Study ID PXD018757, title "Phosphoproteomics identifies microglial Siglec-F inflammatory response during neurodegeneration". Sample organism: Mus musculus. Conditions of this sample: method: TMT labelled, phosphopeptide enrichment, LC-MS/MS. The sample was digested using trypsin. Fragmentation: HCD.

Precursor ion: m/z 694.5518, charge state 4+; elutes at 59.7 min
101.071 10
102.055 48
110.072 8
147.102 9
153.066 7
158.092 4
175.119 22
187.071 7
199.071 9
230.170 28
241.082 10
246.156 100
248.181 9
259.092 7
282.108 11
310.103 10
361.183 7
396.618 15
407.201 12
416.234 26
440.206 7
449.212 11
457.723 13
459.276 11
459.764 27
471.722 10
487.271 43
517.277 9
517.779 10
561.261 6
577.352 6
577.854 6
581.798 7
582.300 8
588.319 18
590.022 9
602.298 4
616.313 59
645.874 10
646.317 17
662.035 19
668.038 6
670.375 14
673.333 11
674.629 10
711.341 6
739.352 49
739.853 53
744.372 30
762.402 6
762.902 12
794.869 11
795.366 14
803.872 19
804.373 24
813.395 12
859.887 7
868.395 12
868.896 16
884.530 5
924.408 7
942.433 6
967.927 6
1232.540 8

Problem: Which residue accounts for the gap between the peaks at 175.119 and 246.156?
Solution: The gap equals 71.037 and corresponds to alanine (A), which has a residue mass of 71.037.

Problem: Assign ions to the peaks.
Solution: 175.119 [y_1+], 246.156 [y_2+], 361.183 [y_3+], 561.261 [y_5+], 459.764 [y_6++], 517.277 [y_7++], 581.798 [y_8++], 646.317 [y_9++], 739.352 [y_11++], 803.872 [y_12++], 868.395 [y_13++], 416.234 [b_2+], 487.271 [b_3+], 616.313 [b_4+], 744.372 [b_5+], 158.092 [y_1-NH3+], 794.869 [y_12-H2O++], 795.366 [y_12-NH3++], 859.887 [y_13-NH3++], 924.408 [y_14-NH3++], 813.395 [b_6-H3PO4+], 942.433 [b_7-H3PO4+], 459.276 [a_3+], 588.319 [a_4+], 187.071 [internal EG], 241.082 [internal EE-H2O], 259.092 [internal EE], 101.071 [immonium Q], 102.055 [immonium E], 230.170 [tag ion], 517.779 [y_7++ isotope], 582.300 [y_8++ isotope], 739.853 [y_11++ isotope], 804.373 [y_12++ isotope], 868.896 [y_13++ isotope]

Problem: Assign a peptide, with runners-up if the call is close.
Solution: [+229.1629]-GEAEQS[+79.9663]EEEGEEEDK[+229.1629]AEDAR
P(correct): 99%